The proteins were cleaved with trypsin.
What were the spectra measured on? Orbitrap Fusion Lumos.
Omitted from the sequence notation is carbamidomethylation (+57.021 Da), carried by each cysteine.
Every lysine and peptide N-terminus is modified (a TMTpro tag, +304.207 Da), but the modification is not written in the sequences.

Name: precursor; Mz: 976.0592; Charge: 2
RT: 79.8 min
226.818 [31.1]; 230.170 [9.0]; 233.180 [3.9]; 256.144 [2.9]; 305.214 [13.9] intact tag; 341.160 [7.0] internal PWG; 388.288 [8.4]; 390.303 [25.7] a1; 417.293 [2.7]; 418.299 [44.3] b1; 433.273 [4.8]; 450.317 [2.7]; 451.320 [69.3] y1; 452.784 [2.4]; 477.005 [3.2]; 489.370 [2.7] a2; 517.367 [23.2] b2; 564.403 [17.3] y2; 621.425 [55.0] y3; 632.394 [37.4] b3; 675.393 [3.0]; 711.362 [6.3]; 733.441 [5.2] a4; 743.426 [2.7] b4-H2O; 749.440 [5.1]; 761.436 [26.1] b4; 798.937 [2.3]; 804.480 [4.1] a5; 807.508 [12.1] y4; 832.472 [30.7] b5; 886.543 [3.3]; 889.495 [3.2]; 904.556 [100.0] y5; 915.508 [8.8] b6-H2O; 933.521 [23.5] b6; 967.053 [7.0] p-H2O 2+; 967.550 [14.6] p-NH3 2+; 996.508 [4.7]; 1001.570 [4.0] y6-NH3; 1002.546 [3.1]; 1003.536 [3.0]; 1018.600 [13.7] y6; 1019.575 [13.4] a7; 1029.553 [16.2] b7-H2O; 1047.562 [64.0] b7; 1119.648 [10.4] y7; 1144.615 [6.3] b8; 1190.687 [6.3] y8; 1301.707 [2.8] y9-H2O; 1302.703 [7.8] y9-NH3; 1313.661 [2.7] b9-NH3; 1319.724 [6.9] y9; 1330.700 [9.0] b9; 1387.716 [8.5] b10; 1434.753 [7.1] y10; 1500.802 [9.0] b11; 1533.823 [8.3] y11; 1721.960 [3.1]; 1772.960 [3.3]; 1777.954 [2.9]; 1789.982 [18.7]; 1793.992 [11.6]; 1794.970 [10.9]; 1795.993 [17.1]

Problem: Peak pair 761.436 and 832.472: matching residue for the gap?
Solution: Taking the difference yields 71.036, in agreement with alanine (A), residue mass 71.037.

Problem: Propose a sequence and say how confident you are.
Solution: IVDEATNPWGIK
P(correct): 99%

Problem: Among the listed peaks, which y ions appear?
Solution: y1, y2, y3, y4, y5, y6, y7, y8, y9, y10 and y11.

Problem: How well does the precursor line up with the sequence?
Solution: With a calculated m/z of 976.0609, the error comes to -1.7 ppm.